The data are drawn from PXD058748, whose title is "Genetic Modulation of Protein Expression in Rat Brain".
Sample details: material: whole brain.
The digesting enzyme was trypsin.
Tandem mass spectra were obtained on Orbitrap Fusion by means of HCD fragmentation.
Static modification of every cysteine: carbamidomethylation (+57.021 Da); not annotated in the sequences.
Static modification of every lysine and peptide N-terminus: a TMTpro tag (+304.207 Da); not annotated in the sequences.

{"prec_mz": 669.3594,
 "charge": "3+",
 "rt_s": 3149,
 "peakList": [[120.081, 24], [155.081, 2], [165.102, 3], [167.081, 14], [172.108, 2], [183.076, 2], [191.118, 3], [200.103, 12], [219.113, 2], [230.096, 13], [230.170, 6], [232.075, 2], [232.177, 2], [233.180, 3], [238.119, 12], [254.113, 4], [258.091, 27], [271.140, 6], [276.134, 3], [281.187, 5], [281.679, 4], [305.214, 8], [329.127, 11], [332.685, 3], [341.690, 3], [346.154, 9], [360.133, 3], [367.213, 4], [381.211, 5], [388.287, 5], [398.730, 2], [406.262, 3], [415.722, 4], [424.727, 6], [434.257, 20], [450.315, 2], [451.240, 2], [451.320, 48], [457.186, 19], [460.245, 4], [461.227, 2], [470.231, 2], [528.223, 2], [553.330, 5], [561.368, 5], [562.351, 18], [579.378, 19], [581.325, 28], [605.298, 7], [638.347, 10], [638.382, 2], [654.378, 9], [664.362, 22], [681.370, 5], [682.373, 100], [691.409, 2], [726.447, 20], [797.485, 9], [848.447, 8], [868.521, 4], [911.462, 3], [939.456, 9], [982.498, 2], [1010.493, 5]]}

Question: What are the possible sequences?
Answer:
- EFTPCAQAAFQK: secure, 99%

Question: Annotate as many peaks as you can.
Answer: imm(F) at 120.081, AQ-28 internal at 172.108, AF-28 internal at 191.118, AQ internal at 200.103, AF internal at 219.113, PC-28 internal at 230.096, CA internal at 232.075, PC internal at 258.091, AQA internal at 271.140, FQ internal at 276.134, y2-17^2+ at 281.679, tag ion at 305.214, PCA internal at 329.127, CAQ internal at 360.133, a1 at 406.262, b1 at 434.257, y1 at 451.320, PCAQ internal at 457.186, PCAQA internal at 528.223, a2 at 553.330, y2-18 at 561.368, y2-17 at 562.351, y2 at 579.378, b2 at 581.325, a3 at 654.378, b3-18 at 664.362, b3 at 682.373, y3 at 726.447, y4 at 797.485, y5 at 868.521, a5 at 911.462, b5 at 939.456, a6 at 982.498, b6 at 1010.493

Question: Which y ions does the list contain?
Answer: y1, y2, y3, y4 and y5.

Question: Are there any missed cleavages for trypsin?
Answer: Missed cleavages: none.